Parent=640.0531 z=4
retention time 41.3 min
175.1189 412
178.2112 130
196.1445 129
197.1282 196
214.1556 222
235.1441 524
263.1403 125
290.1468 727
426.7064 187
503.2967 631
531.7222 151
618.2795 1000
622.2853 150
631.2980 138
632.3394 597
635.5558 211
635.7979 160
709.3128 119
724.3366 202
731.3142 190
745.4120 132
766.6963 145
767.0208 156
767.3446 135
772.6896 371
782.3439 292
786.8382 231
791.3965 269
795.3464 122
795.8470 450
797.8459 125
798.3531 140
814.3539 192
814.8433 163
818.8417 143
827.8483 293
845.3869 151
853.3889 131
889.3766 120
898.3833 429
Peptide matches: {"QIFSEHQILSSTSDSNLESQLR with a calcium ion in place of two protons (+37.947 Da); the site is not settled": "40%"}
Precursor neutral mass: 2556.183 Da
Peak labels: 175.1189 [y1]; 214.1556 [a2]; 426.7064 [b7-18^2]; 503.2967 [y4]; 632.3394 [y5]; 635.5558 [prec-18^4]; 635.7979 [prec-17^4]; 731.3142 [y13^2]; 772.6896 [y20^3]; 797.8459 [b14-17^2]; 798.3531 [b14-17^2 iso1]; 853.3889 [b7-17]; 898.3833 [b16-17^2]

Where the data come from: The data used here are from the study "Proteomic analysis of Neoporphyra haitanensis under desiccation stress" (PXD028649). The biological material was derived from Pyropia haitanensis. Enzyme: trypsin. These are HCD spectra acquired on Orbitrap Fusion Lumos.